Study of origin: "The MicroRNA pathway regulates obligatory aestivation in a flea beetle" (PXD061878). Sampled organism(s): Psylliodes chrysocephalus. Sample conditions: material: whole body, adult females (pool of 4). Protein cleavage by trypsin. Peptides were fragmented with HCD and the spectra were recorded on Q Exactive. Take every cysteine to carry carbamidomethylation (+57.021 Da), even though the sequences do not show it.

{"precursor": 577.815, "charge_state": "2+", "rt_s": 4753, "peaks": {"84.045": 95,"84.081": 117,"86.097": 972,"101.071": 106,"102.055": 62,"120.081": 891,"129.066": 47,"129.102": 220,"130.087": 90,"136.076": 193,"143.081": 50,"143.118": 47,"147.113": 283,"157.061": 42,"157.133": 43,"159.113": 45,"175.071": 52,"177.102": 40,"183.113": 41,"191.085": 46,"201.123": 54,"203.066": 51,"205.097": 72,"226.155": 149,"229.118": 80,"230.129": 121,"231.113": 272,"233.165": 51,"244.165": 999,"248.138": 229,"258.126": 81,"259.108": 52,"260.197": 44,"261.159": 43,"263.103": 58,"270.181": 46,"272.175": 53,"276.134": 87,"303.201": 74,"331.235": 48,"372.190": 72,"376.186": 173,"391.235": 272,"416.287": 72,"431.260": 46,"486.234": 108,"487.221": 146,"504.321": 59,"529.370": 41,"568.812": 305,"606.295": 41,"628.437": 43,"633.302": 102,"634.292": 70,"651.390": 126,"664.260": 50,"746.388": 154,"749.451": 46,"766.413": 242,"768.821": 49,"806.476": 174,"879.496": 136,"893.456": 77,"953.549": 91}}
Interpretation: QFLDFLFPK
Chance of being right: 0.99
Theoretical neutral mass: 1153.6172 Da; Share of listed intensity explained: 76%; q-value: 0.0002; Protein match: Congested-like trachea protein (PSYICH_LOCUS4585, A0A9P0GB69); Residues: 287-295; Order not fixed by the main ion series: Q1-F2
Matched peaks:
244.165  y(2)
86.097  immonium L/I
120.081  immonium F
568.812  p-H2O²⁺
147.113  y(1)
391.235  y(3)
766.413  y(6)
248.138  a(2)
129.102  y(1)-H2O
376.186  int FLD
746.388  b(6)-H2O
226.155  y(2)-H2O
487.221  b(4)-NH3
879.496  y(7)
651.390  y(5)
84.081  immonium K-NH3
486.234  b(4)-H2O
101.071  a(1)
633.302  b(5)-H2O
84.045  immonium Q-NH3
130.087  y(1)-NH3
276.134  b(2)
258.126  b(2)-H2O
229.118  int LD
893.456  b(7)-H2O
372.190  b(3)-NH3
634.292  b(5)-NH3
504.321  y(4)
263.103  int DF
201.123  int LD-CO
259.108  b(2)-NH3
233.165  int FL-CO
261.159  int FL